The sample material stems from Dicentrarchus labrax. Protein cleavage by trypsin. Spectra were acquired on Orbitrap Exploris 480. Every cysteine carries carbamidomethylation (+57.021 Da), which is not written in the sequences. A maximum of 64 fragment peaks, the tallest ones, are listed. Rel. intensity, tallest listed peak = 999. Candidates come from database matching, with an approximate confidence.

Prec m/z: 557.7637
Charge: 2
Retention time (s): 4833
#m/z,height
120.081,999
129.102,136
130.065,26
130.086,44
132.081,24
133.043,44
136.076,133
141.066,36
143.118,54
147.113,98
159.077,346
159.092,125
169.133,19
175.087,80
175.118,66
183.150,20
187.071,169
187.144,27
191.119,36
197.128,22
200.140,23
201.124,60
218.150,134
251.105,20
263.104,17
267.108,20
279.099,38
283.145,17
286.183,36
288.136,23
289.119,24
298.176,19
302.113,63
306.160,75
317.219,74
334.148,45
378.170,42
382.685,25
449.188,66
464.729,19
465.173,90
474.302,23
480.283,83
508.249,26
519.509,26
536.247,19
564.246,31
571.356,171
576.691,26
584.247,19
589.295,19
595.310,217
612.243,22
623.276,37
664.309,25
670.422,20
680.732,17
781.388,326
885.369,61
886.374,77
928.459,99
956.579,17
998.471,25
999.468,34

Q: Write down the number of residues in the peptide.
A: 9 amino acid residues.

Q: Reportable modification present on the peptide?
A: Modifications to report: none.

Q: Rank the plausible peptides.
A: DAFWDYVAK (confidence 0.99)

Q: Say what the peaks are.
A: 120.081 is imm F, 129.102 is y1-H2O, 130.086 is y1-NH3, 136.076 is imm Y, 147.113 is y1, 159.077 is a2, 159.092 is imm W, 187.071 is b2, 200.140 is y2-H2O, 201.124 is y2-NH3, 218.150 is y2, 251.105 is DY-CO internal, 279.099 is DY internal, 302.113 is WD internal, 317.219 is y3, 382.685 is y6-NH3 2+, 464.729 is y7 2+, 480.283 is y4, 564.246 is WDYV internal, 595.310 is y5, 612.243 is FWDY internal, 781.388 is y6, 928.459 is y7
Probably co-isolated: HELGADFDLVPSLVR, 3+, precursor 556.63. Ions: 175.118 is y1, 267.108 is b2, 474.302 is y4, 508.249 is b5, 571.356 is y5, 623.276 is b6, 670.422 is y6, 885.369 is b8